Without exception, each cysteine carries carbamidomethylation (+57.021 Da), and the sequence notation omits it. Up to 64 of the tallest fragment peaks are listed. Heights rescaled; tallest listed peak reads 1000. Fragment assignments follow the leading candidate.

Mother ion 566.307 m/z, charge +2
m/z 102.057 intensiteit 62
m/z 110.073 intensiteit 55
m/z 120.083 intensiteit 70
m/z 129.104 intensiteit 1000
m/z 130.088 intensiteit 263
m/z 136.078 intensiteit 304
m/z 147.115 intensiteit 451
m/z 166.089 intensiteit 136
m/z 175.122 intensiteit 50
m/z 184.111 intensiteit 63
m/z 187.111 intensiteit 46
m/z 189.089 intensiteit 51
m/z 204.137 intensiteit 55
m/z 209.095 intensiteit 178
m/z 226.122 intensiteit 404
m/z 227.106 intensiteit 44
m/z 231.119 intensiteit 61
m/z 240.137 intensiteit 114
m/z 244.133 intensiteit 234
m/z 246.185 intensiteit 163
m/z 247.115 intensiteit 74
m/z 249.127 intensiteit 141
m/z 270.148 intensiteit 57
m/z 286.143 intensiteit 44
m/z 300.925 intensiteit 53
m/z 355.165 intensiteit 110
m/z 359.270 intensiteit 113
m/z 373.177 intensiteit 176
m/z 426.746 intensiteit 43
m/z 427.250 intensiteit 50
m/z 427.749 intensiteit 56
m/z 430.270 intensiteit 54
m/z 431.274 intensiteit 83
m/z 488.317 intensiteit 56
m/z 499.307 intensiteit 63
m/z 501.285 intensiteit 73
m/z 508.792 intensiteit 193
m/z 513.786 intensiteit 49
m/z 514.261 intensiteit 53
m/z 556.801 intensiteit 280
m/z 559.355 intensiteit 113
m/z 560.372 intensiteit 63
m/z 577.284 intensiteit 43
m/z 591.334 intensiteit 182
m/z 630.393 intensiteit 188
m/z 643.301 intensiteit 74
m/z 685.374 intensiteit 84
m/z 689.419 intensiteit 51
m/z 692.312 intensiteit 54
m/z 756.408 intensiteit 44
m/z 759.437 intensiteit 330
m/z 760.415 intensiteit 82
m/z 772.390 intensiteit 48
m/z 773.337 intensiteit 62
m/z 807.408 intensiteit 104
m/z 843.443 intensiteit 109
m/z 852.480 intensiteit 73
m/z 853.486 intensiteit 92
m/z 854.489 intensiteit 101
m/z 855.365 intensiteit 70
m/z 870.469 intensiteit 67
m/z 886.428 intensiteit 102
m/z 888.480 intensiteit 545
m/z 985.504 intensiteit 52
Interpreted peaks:
y1: 147.115
y2: 246.185
y3: 359.270
y4: 488.317
y5: 559.355
y6: 630.393
y7: 759.437
y8: 888.480
y9(2+): 508.792
b2: 244.133
b3: 373.177
b7: 773.337
b8: 886.428
b9: 985.504
y1-H2O: 129.104
y1-NH3: 130.088
y8-H2O: 870.469
b2-H2O: 226.122
b2-NH3: 227.106
b3-H2O: 355.165
immonium E: 102.057
Matches: {"DKEEAAELVK": "very strong"}
Modifications: none; Formula: C48H82N12O19; Calculated mass: 1130.5819 Da; Explained intensity: 57%; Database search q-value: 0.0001; Measured neutral mass: 1130.599 Da; Order not fixed by the main ion series: none

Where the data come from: Digestion enzyme: trypsin. Instrument = Q Exactive HF-X; fragmentation = HCD.